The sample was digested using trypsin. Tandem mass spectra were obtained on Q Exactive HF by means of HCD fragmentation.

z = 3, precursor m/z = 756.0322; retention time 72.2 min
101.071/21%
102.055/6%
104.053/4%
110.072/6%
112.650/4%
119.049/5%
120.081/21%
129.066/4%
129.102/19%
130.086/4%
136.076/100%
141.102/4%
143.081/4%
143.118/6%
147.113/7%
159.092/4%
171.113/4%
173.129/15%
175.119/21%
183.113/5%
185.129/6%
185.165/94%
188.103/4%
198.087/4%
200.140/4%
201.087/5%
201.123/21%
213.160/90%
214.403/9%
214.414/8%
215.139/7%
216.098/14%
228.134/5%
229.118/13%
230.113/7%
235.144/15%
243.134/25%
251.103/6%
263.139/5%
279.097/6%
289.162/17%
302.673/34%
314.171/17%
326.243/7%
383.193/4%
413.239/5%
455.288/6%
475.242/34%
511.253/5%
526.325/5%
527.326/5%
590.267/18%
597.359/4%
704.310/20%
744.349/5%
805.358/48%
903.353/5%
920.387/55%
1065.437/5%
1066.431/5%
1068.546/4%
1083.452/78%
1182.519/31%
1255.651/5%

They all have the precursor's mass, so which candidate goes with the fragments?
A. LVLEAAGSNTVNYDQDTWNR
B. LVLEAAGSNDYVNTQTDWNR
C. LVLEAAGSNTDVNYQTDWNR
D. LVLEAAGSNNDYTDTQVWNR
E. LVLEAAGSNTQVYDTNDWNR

The answer is E.

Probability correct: 99%
Identified fragments: 101.071 immonium Q, 102.055 immonium E, 129.066 int. AG, 136.076 immonium Y, 143.081 int. AA, 159.092 immonium W, 175.119 y1+, 185.165 a2+, 188.103 int. NT-CO, 198.087 int. NT-H2O, 200.140 int. QV-CO, 201.087 int. EA, 213.160 b2+, 215.139 int. LE-CO, 216.098 int. NT, 228.134 int. QV, 230.113 int. TQ, 235.144 int. VY-CO, 243.134 int. LE, 251.103 int. YD-CO, 263.139 int. VY, 279.097 int. YD, 289.162 y2+, 314.171 int. LEA, 326.243 b3+, 413.239 int. VLEA, 455.288 b4+, 475.242 y3+, 526.325 b5+, 590.267 y4+, 597.359 b6+, 704.310 y5+, 805.358 y6+, 903.353 y7-NH3+, 920.387 y7+, 1065.437 y8-H2O+, 1066.431 y8-NH3+, 1083.452 y8+, 1182.519 y9+